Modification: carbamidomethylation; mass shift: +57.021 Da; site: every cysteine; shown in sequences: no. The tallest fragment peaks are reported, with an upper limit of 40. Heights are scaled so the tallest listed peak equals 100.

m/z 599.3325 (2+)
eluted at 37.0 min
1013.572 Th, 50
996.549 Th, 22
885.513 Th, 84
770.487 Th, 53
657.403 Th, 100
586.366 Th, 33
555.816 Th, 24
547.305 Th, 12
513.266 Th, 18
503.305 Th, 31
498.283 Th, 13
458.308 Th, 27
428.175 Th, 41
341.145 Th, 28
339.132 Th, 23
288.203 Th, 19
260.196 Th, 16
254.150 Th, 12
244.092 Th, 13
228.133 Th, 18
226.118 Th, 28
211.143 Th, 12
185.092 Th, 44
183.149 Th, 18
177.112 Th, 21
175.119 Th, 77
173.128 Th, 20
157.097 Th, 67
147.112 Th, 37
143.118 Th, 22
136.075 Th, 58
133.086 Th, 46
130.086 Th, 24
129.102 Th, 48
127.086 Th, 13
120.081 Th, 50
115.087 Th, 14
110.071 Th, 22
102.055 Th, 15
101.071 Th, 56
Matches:
#1 SPQDIAQAVLR (prob. 0.99)
PTMs: none | Molecular formula: C51H88N16O17 | Share of listed intensity explained: 59% | Cleavages seen: 9 of 10 | Protein match: E3 ubiquitin-protein ligase RNF213 (RNF213, Q63HN8) | Residues: 2975-2985 | Taxon: Homo sapiens | Precursor neutral mass: 1196.650 Da | Order not fixed by the main ion series: A8-V9
Peak annotations: y6 = 657.403, y8 = 885.513, y1 = 175.119, a2 = 157.097, Q immonium = 101.071, y7 = 770.487, y9 = 1013.572, b2 = 185.092, b4 = 428.175, y5 = 586.366, internal-PQD = 341.145, internal-PQ = 226.118, y4 = 458.308, y10^2+ = 555.816, y9-NH3 = 996.549, y2 = 288.203, y9-H2O^2+ = 498.283, internal-QD = 244.092, y10-NH3^2+ = 547.305

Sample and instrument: Origin (species): Homo sapiens. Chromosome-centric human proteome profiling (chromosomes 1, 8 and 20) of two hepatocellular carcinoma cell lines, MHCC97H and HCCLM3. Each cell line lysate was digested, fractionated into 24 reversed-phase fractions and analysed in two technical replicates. The sample: run type: fraction series; strain: HCCLM3; material: cells; health: hepatocellular carcinoma; method: Q Exactive, data-dependent LC-MS/MS. The data were collected using HCD fragmentation.